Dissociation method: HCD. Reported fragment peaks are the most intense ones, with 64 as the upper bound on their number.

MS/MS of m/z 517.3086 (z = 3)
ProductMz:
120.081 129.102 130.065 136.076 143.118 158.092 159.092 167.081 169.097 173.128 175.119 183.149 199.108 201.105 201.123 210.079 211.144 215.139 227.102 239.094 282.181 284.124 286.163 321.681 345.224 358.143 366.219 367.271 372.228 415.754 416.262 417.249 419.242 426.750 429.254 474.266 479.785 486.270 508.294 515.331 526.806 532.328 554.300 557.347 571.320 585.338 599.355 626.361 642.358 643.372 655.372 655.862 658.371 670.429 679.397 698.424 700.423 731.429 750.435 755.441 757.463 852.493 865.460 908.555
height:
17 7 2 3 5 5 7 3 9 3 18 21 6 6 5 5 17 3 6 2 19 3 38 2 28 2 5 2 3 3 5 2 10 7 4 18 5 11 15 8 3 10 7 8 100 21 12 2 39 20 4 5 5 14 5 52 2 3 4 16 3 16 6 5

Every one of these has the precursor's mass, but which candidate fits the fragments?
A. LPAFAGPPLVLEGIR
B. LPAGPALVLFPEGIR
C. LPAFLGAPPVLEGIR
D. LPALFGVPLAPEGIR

Answer: D (LPALFGVPLAPEGIR). b and y ions matched: 6 for A, 7 for B, 7 for C and 15 for D.

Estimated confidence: 0.99
Labelled peaks: imm(F) 120.08 | y1-17 158.09 | internal PA 169.10 | y1 175.12 | a2 183.15 | internal PE-28 199.11 | b2 211.14 | internal PE 227.10 | b3 282.18 | internal PEG 284.12 | y5(2+) 286.16 | y6(2+) 321.68 | y3 345.22 | internal LFGV 417.25 | y8(2+) 426.75 | y4 474.27 | internal PALFG 486.27 | y5 571.32 | internal PALFGV 585.34 | b6 599.36 | y12-17(2+) 626.36 | y6 642.36 | a7 670.43 | b7 698.42 | y7 755.44 | y8 852.49 | b9 908.56